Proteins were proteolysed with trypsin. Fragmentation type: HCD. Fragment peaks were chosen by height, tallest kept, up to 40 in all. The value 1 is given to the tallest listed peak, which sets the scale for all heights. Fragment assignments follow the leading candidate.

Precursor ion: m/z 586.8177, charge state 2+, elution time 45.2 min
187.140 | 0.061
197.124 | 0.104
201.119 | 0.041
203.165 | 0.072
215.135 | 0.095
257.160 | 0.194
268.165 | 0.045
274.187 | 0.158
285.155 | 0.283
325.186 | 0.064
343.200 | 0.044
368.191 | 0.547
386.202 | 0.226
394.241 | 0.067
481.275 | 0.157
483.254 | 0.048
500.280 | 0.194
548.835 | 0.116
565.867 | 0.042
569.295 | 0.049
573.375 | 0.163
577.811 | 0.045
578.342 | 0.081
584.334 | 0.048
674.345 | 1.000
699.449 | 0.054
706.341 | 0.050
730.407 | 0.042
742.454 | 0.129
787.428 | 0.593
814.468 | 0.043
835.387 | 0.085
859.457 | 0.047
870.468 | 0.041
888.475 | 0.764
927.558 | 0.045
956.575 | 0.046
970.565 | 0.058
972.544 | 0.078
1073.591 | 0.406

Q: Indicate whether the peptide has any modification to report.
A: Yes, record carbamylation on the N-terminus.

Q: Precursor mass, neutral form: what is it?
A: 1171.621 Da. Working: subtract the proton mass 1.00728 from the m/z, then multiply by 2.

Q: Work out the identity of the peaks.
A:
y2+	274.187
y4+	500.280
y6+	674.345
y7+	787.428
y8+	888.475
b3+	285.155
b4+	386.202
y4-NH3+	483.254
y8-H2O+	870.468
b4-H2O+	368.191
b5-H2O+	481.275
a3+	257.160
prec-H2O++	577.811

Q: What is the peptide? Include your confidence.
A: [+43.0058]-GALTLSSPEVR
Est. probability: 0.99

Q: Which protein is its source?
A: Exosome complex exonuclease RRP44 (DIS3, Q9Y2L1), residues 628 to 638.